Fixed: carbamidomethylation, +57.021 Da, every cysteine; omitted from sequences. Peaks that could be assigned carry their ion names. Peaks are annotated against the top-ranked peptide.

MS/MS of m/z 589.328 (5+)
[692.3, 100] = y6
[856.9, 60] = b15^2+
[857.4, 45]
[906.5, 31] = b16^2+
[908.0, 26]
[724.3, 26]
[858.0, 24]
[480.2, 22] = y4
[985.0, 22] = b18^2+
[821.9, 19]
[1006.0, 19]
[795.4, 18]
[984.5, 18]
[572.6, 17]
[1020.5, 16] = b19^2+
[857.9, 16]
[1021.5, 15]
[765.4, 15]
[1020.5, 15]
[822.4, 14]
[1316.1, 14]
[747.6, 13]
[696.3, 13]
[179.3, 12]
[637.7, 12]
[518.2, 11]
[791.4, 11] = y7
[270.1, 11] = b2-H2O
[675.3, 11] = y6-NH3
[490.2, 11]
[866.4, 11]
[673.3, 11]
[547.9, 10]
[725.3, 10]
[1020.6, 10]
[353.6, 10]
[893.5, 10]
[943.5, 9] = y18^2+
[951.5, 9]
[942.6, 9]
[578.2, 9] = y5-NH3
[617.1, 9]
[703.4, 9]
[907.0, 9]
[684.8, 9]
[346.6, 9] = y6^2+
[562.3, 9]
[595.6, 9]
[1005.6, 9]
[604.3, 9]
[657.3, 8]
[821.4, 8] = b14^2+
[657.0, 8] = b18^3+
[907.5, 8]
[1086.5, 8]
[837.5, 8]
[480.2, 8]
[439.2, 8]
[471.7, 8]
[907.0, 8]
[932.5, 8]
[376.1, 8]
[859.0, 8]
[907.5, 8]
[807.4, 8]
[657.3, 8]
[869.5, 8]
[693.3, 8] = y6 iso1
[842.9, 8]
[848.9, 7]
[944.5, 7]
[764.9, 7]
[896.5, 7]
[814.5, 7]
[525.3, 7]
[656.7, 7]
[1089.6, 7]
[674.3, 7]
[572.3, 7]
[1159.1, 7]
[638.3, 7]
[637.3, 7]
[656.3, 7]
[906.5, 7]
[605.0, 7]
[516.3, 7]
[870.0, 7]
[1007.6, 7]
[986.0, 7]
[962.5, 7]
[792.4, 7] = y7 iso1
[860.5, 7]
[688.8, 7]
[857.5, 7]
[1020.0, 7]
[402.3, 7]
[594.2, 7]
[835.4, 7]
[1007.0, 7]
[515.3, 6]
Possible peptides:
1. MRIAEVYHGRLAMLAVVGALVPDYLGK	0.99
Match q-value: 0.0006
Observed mass: 2941.604 Da

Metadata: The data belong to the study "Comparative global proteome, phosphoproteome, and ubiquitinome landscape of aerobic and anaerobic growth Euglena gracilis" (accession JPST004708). Sample species: Euglena gracilis. Guanidine lysis, reduction/alkylation, methanol/chloroform precipitation, Trypsin/Lys-C digestion; K-epsilon-GG peptide immunoaffinity enrichment; nanoElute 2 LC with timsTOF HT, 60 min DDA, FragPipe search. Experimental condition: strain: NIES-48; material: cells; treatment: aerobic; medium: nitrogen-free modified Cramer-Myers medium pH 3.5; extract: K-epsilon-GG ubiquitin remnant peptide enrichment; method: timsTOF HT, 60 min gradient, DDA. The proteins underwent trypsin digestion. Low-resolution MS/MS; allow 0.5 m/z on fragment masses.